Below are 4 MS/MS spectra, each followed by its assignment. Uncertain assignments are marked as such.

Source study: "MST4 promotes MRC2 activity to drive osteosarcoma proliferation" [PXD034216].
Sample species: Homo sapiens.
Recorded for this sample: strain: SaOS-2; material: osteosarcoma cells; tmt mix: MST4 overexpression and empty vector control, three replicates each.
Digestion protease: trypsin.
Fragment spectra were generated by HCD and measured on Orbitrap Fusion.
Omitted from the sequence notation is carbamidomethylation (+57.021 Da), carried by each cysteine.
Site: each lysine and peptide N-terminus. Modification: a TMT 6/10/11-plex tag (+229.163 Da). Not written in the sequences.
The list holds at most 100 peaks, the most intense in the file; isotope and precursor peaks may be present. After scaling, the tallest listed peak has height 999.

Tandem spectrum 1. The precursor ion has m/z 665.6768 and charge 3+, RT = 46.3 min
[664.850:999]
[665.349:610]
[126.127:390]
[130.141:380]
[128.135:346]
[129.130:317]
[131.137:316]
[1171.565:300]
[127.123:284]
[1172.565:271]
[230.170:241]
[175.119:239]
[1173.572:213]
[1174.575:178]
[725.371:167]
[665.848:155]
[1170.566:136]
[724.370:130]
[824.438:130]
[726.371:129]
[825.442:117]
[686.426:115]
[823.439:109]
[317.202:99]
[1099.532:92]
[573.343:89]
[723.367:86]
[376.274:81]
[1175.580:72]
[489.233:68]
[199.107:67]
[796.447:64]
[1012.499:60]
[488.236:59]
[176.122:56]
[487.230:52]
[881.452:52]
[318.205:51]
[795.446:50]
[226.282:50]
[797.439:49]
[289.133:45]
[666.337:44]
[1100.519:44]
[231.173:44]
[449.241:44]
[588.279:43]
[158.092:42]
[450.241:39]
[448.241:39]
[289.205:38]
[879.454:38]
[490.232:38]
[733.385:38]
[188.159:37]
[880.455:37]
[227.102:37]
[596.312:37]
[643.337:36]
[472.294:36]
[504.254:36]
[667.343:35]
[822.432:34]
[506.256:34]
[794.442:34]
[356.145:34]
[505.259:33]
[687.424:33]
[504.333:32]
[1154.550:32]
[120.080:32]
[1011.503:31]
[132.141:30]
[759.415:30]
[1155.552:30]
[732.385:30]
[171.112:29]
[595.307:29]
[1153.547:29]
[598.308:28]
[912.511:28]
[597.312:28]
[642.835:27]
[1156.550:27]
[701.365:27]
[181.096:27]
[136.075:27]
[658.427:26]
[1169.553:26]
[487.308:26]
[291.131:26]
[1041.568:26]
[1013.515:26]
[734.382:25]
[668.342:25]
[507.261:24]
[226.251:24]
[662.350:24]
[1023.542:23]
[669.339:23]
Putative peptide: LETLPEEMGDM[Oxidation]QK
Estimated confidence: 70%
Could also be: LETLPEEM[Oxidation]GDMQK [20%]
The doubt is over which residue is modified.
Protein's organism: Homo sapiens
What each peak is for the first candidate:
- 126.127: reporter
- 127.123: reporter
- 128.135: reporter
- 129.130: reporter
- 130.141: reporter
- 131.137: reporter
- 132.141: reporter iso1
- 230.170: whole tag
- 231.173: whole tag iso1
- 376.274: y1
- 472.294: b2
- 487.308: y2-NH3
- 504.333: y2
- 573.343: b3
- 658.427: a4
- 686.426: b4
- 687.424: b4 iso1
- 759.415: y5-CH4SO
- 912.511: b6
- 1023.542: b7-H2O
- 1041.568: b7

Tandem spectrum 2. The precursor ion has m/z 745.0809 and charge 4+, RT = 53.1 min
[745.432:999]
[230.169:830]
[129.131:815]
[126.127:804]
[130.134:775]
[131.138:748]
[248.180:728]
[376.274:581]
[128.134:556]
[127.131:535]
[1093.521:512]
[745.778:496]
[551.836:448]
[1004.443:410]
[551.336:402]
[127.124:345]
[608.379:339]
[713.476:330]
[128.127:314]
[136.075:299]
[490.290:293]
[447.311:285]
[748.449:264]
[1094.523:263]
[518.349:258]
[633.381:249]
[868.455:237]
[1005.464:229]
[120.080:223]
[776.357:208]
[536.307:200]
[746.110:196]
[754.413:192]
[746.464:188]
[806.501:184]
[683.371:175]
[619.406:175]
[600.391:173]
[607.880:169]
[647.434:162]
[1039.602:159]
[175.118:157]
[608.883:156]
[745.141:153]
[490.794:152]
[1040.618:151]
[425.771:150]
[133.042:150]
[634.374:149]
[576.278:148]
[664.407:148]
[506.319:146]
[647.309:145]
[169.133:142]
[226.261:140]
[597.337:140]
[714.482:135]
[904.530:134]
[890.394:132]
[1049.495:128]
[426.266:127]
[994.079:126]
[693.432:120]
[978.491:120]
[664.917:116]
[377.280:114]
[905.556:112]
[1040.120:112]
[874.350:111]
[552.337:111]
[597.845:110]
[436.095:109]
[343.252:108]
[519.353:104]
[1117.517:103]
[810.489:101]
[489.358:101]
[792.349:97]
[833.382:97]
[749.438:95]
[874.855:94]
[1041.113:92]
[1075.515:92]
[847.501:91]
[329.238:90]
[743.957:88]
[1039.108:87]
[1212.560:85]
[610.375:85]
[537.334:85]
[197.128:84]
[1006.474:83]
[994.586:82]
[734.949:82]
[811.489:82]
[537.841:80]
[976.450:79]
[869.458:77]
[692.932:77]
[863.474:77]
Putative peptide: WCAEGGNLICCDFCHNAFCK
Estimated confidence: 99%
Could also be: none in contention
Protein's organism: Homo sapiens
Residues the ladder does not order: W1-C2, C10-H15
What each peak is:
- 120.080: F immonium
- 126.127: reporter
- 127.124: reporter
- 127.131: reporter
- 128.127: reporter
- 128.134: reporter
- 129.131: reporter
- 130.134: reporter
- 131.138: reporter
- 133.042: C(cam) immonium
- 230.169: whole tag
- 376.274: y1
- 377.280: y1 iso1
- 436.095: internal CCD
- 536.307: y2
- 576.278: b2
- 647.309: b3
- 683.371: y3
- 754.413: y4
- 776.357: b4
- 833.382: b5
- 868.455: y5
- 869.458: y5 iso1
- 874.350: y11 2+
- 874.855: y11 2+ iso1
- 890.394: b6
- 976.450: a7
- 1004.443: b7
- 1117.517: b8

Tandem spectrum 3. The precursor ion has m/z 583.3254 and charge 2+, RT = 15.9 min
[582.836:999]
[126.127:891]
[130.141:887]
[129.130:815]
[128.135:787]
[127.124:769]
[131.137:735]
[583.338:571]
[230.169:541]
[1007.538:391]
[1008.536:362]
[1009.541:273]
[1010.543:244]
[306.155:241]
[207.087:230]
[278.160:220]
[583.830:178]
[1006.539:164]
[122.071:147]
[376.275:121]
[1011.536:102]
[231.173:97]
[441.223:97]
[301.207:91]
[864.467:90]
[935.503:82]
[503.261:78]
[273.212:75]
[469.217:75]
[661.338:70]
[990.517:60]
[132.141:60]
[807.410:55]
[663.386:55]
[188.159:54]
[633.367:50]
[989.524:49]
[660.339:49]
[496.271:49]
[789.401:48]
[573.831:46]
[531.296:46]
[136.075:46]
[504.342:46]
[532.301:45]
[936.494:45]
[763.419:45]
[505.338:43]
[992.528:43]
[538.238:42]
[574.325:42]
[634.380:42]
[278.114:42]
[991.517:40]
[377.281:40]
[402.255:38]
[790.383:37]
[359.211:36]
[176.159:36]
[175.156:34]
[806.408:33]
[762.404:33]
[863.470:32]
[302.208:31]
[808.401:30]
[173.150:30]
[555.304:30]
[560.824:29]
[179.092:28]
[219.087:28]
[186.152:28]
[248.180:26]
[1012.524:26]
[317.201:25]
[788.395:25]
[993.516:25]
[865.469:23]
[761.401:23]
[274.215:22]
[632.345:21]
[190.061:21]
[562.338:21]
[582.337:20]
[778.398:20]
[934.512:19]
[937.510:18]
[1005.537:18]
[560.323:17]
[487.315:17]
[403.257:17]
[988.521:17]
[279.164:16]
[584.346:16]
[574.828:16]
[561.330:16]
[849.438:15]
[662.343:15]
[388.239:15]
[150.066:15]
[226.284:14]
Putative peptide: SADTGEK
Estimated confidence: 90%
Could also be: none in contention
Protein's organism: Homo sapiens
Residues the ladder does not order: none
What each peak is:
- 126.127: reporter
- 127.124: reporter
- 128.135: reporter
- 129.130: reporter
- 130.141: reporter
- 131.137: reporter
- 132.141: reporter iso1
- 230.169: whole tag
- 231.173: whole tag iso1
- 317.201: b1
- 376.275: y1
- 377.281: y1 iso1
- 388.239: b2
- 487.315: y2-H2O
- 503.261: b3
- 562.338: y3
- 574.325: parent-H2O 2+
- 574.828: parent-H2O 2+ iso1
- 661.338: b5
- 662.343: b5 iso1
- 663.386: y4
- 761.401: y5-NH3
- 778.398: y5
- 790.383: b6
- 849.438: y6

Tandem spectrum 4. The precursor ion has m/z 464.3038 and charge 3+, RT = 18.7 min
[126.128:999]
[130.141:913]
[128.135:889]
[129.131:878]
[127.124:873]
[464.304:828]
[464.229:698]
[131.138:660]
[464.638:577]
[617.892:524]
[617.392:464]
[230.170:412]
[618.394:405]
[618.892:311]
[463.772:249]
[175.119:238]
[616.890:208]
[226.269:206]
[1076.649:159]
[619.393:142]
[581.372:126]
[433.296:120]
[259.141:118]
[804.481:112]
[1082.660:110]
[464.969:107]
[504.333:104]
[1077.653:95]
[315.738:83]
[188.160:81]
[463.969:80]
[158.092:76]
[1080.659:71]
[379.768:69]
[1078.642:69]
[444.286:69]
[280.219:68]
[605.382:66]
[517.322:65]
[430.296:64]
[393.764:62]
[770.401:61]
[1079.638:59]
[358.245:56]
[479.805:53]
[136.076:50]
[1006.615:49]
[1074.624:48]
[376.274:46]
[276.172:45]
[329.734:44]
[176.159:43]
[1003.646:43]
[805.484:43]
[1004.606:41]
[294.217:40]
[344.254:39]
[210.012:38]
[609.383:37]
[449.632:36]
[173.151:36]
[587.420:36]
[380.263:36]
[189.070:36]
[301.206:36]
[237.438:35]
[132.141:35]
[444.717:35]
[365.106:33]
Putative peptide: KAGATAGK
Estimated confidence: 99%
Could also be: none in contention
Protein's organism: Homo sapiens
Residues the ladder does not order: none
What each peak is:
- 126.128: reporter
- 127.124: reporter
- 128.135: reporter
- 129.131: reporter
- 130.141: reporter
- 131.138: reporter
- 132.141: reporter iso1
- 230.170: whole tag
- 294.217: b1 2+
- 329.734: b2 2+
- 358.245: b3 2+
- 376.274: y1
- 393.764: b4 2+
- 433.296: y2
- 444.286: b5 2+
- 464.304: parent 3+
- 464.638: parent 3+ iso1
- 464.969: parent 3+ iso2
- 479.805: b6 2+
- 504.333: y3
- 587.420: b1
- 605.382: y4
- 804.481: y7
- 805.484: y7 iso1